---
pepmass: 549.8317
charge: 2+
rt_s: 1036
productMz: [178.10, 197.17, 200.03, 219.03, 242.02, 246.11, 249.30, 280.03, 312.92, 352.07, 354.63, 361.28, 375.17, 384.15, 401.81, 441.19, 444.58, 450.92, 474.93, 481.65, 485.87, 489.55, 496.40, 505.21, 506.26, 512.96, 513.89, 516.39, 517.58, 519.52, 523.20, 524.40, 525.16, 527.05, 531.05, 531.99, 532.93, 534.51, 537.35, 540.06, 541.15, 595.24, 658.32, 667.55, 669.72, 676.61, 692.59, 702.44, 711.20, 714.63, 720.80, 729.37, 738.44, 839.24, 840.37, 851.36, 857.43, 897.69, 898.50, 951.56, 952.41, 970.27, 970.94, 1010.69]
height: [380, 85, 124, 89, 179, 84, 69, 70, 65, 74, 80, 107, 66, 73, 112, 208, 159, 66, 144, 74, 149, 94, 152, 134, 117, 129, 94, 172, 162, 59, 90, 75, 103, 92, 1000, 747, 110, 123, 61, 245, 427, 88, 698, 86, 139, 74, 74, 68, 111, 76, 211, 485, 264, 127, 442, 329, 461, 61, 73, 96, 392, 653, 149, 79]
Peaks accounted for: 361.28 (y3 +LTK), 658.32 (y6 +PAE), 729.37 (y7 +A), 857.43 (y8 +Q), 970.27 (y9 +L), 485.87 (y9^2+), 242.02 (b2 +KL), 441.19 (b4 +QA), 738.44 (b7 +PAE), 851.36 (b8 +L), 952.41 (b9 +T), 352.07 (b3-H2O), 541.15 (parent-H2O^2+)
Ranked matches:
* KLQAPAELTK [0.99]
PTMs: none
Formula: C49H87N13O15
Mass error: +4.0 ppm
Matched intensity: 37%
Backbone bonds with an ion: 7 of 9
Order not shown by the fragments: P5-E7

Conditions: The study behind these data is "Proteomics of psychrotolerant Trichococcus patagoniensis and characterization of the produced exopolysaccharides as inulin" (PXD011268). Source species: Trichococcus patagoniensis. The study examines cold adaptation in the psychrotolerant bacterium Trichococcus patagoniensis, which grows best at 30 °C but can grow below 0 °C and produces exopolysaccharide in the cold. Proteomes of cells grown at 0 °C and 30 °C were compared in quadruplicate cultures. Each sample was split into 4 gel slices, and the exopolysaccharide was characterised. Experimental condition: strain: DSM 18806T; material: cells; treatment: growth at 30 °C; extract: French press lysate, in-gel tryptic digest; fraction: gel slice c. Digestion protease: trypsin. Acquired on LTQ Orbitrap with CID. Fragment tolerance: 0.5 m/z.